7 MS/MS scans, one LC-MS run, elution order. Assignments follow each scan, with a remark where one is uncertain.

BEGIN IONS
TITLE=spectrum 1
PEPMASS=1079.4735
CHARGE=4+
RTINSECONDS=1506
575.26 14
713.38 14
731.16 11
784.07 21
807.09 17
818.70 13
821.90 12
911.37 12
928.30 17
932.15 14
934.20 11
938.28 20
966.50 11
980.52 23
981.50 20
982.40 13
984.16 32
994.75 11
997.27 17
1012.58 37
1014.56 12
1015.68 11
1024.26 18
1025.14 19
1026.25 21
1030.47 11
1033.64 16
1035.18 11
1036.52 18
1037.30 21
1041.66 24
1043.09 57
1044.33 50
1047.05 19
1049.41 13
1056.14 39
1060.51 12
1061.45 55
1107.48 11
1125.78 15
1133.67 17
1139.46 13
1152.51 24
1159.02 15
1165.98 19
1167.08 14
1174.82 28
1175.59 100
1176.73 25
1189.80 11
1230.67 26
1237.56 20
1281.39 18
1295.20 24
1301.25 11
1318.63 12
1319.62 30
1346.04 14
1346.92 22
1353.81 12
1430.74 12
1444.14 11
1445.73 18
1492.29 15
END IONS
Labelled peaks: -
What it could be: unidentified

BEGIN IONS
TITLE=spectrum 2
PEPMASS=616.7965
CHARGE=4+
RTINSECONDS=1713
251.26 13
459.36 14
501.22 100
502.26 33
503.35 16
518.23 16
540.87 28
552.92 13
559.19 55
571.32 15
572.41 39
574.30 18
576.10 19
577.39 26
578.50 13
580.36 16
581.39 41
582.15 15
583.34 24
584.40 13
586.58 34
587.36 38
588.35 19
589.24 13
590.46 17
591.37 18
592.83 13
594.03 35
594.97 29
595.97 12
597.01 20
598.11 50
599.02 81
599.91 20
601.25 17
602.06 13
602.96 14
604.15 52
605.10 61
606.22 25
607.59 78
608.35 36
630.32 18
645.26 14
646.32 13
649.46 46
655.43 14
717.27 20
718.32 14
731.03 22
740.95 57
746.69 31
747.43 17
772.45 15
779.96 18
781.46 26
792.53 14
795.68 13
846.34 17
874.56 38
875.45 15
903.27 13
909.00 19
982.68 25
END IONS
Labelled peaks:
| m/z | ion |
|---|---|
| 501.22 | y4 |
| 874.56 | y16++ or b17++ |
| 587.36 | b11++ |
| 502.26 | y4 13C |
| 746.69 | y21+++ |
| 781.46 | b15++ |
| 982.68 | b19++ |
| 731.03 | b14++ |
| 717.27 | y6 or b7 |
| 630.32 | y5 |
| 846.34 | y7 |
| 602.96 | y11++ |
| 903.27 | y8 |
What it could be:
1) IISAN[Deamidated]GC[Carbamidomethyl]KVDNSSLTGESEPQTR, probability 0.75
2) IISANGC[Carbamidomethyl]KVDN[Deamidated]SSLTGESEPQTR, probability 0.15
Same sequence; the site is what is uncertain.
Protein match: Sodium/potassium-transporting ATPase subunit alpha-1 (Atp1a1, Q8VDN2)

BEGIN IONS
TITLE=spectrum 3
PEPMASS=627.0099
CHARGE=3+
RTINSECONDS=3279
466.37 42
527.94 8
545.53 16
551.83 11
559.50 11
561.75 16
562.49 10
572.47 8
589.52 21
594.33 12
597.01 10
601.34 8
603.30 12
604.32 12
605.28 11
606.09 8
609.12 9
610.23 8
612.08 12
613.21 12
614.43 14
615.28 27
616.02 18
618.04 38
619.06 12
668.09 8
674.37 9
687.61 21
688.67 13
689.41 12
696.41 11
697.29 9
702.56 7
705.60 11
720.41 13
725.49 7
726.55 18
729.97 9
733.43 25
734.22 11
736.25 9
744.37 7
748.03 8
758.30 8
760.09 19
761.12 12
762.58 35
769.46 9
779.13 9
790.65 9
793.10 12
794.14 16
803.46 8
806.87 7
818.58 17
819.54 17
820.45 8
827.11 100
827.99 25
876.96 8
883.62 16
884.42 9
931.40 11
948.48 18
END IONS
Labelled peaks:
| m/z | ion |
|---|---|
| 827.11 | y14++ |
| 466.37 | y8++ |
| 762.58 | y13++ |
| 948.48 | b8 |
| 883.62 | y15++ |
| 931.40 | y8 |
| 674.37 | y6 |
| 668.09 | b11++ |
| 803.46 | y7 or b14++ |
What it could be:
1) ILEFFGLKKEECPAVR, probability 0.99
Modifications: none
Matched intensity: 26%
Cleavages seen: 6 of 15
Protein match: Protein disulfide-isomerase (P4hb, P09103)
Order not fixed by the main ion series: F4-K8, K9-E10, C12-R16

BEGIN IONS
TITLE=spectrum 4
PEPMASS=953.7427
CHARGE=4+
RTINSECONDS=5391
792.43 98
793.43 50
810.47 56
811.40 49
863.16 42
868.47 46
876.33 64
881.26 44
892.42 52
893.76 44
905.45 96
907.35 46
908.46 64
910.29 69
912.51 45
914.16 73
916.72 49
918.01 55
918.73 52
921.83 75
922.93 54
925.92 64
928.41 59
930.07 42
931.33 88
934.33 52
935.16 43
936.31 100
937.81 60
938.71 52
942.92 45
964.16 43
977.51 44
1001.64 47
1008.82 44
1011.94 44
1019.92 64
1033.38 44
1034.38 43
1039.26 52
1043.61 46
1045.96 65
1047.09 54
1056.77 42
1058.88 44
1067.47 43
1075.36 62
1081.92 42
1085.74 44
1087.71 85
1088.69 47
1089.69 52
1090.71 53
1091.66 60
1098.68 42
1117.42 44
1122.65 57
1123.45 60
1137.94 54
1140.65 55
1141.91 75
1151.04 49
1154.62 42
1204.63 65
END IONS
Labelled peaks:
| m/z | ion |
|---|---|
| 792.43 | y7 |
| 905.45 | y8 |
| 1204.63 | b22++ |
| 1090.71 | b20++ |
| 793.43 | y7 13C |
| 916.72 | y17++ |
| 868.47 | b8 |
What it could be:
1) MLVVLLQANRDPDTAIDDAQVELDAQ[Deamidated]ALFQAGELK, probability 0.10
2) MLVVLLQAN[Deamidated]RDPDTAIDDAQVELDAQALFQAGELK, probability 0.10
3) MLVVLLQANRDPDTAIDDAQVELDAQALFQ[Deamidated]AGELK, probability 0.10
4) MLVVLLQANRDPDTAIDDAQ[Deamidated]VELDAQALFQAGELK, probability 0.05
Same sequence; the site is what is uncertain.

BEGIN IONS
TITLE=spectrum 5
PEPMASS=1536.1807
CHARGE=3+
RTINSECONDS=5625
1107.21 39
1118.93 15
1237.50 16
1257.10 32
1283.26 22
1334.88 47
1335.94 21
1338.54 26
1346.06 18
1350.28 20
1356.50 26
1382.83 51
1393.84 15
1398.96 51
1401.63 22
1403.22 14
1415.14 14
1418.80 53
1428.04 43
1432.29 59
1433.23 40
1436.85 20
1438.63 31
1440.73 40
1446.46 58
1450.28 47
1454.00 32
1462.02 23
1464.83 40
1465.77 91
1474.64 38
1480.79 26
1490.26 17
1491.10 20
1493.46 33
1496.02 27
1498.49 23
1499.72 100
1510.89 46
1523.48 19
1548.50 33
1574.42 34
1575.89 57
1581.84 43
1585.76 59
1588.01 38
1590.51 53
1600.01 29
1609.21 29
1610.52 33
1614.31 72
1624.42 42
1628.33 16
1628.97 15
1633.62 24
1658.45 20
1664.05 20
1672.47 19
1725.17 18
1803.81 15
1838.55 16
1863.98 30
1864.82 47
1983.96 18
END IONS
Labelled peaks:
| m/z | ion |
|---|---|
| 1382.83 | y23++ |
| 1474.64 | y25++ |
| 1523.48 | y26++ |
| 1118.93 | y10 |
What it could be:
1) KPQKSKPGVFSFLDPLAYEIWMC[Carbamidomethyl]IVFAYIGVSVVLFLVSR isolated at M+2, probability 0.45

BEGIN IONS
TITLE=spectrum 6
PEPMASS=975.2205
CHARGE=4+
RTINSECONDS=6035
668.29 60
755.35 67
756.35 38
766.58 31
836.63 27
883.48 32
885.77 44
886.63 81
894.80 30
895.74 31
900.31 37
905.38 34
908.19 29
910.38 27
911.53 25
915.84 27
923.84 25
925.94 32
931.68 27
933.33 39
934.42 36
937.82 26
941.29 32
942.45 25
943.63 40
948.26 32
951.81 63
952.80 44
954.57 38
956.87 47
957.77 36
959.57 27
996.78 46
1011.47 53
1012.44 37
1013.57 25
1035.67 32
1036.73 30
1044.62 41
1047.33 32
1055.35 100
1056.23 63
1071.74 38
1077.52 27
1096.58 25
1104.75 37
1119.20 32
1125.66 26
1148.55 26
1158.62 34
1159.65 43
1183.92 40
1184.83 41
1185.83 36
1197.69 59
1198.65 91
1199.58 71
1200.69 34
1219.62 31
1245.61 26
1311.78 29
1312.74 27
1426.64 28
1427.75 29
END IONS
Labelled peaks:
| m/z | ion |
|---|---|
| 755.35 | y7 |
| 668.29 | y6 |
| 1011.47 | y10 |
| 1044.62 | b19++ |
| 756.35 | y7 13C |
| 954.57 | y9 |
| 1104.75 | y19++ |
| 1012.44 | y10 13C |
| 1158.62 | y11 |
| 883.48 | y8 |
| 1219.62 | b11 |
| 766.58 | b14++ |
| 894.80 | b17++ |
| 1311.78 | b23-H2O++ |
| 1148.55 | b10 |
What it could be:
1) DLDKANYLSQALQAGTVWINC[Carbamidomethyl]YDVFGAQSPFGGYK isolated at M+1, probability 0.85
Modifications: carbamidomethylation on C21
Matched intensity: 24%
Cleavages seen: 12 of 34
Protein match: Aldehyde dehydrogenase, mitochondrial (Aldh2, P47738)
Order not fixed by the main ion series: D1-Q10, L12-A14, G15-T16, W18-I19, N20-V24, P30-K35

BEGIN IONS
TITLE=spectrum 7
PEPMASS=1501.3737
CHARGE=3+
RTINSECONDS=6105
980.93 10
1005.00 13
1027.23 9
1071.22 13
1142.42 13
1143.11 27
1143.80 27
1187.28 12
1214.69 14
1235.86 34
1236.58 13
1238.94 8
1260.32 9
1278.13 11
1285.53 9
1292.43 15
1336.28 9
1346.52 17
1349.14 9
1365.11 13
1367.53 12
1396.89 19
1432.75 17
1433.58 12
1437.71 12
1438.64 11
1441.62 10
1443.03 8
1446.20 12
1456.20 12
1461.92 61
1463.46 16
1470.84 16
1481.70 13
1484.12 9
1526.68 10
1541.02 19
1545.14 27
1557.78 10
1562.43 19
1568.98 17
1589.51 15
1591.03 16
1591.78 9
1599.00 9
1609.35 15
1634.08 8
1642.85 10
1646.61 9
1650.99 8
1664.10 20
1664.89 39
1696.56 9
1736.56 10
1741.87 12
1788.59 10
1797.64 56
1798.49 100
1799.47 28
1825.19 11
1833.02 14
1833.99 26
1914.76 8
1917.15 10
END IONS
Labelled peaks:
| m/z | ion |
|---|---|
| 1797.64 | y31++ |
| 1235.86 | y21++ |
| 1143.11 | y20++ or y29+++ |
| 1396.89 | y36+++ |
| 1591.03 | y27++ |
| 1071.22 | y18++ |
| 1526.68 | y26++ |
| 1349.14 | y23++ |
What it could be:
1) NSIDDEYAPAVFQLNQLLWGSSPSGFMQ[Deamidated]WRPVAFSEEER, probability 0.60

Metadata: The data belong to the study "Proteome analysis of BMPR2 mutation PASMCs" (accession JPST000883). Organism: Mus musculus. Sample details: material: pulmonary artery smooth muscle cells; treatment: hypoxia. Proteolytic enzyme: trypsin. The data come from Orbitrap Fusion ETD. Low-resolution MS/MS; allow 0.5 m/z on fragment masses.